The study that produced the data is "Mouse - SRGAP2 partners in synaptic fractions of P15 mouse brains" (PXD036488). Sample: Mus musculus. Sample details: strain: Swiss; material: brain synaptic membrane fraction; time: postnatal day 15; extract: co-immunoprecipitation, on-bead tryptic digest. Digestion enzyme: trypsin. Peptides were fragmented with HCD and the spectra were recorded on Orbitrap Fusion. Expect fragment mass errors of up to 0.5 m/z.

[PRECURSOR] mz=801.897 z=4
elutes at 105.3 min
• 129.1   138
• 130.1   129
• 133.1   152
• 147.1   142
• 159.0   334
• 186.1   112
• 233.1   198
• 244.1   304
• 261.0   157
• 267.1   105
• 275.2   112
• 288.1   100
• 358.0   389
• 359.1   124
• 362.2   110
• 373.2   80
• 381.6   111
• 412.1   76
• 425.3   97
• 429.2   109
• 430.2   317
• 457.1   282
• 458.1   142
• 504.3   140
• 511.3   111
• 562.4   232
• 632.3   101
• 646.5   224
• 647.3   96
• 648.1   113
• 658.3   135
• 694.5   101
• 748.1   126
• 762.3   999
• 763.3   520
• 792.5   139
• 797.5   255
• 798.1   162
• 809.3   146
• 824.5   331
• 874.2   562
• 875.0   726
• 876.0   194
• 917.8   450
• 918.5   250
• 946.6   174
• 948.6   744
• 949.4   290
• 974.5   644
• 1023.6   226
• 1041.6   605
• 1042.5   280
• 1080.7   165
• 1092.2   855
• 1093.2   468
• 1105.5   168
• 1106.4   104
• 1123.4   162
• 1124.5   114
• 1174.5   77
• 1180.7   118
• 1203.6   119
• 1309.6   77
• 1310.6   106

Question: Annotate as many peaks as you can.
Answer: 147.1: y1; 275.2: y2; 658.3: y5; 1203.6: y9; 694.5: y11²⁺; 824.5: y13²⁺; 875.0: y14²⁺; 948.6: y15²⁺; 1041.6: y16²⁺; 1092.2: y17²⁺; 762.3: b7; 430.2: b8²⁺; 1123.4: b10; 562.4: b10²⁺; 1309.6: b11; 129.1: y1-H2O; 373.2: b3-H2O; 1105.5: b10-H2O; 797.5: parent-H2O⁴⁺; 159.0: immonium W; 763.3: b7 iso1; 1106.4: b10-H2O iso1; 1124.5: b10 iso1

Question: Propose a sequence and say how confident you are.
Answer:
#1 SFRVASNPYTWFTMEALEETWRNLQK - 0.99

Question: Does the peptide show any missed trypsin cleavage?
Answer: 2: after R3 and R22.

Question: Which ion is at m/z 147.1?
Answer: For m/z 147.1, the assignment is y1: the last residue (K), charge 1+.

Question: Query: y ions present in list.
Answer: y1, y2, y5, y9, y11, y13, y14, y15, y16 and y17.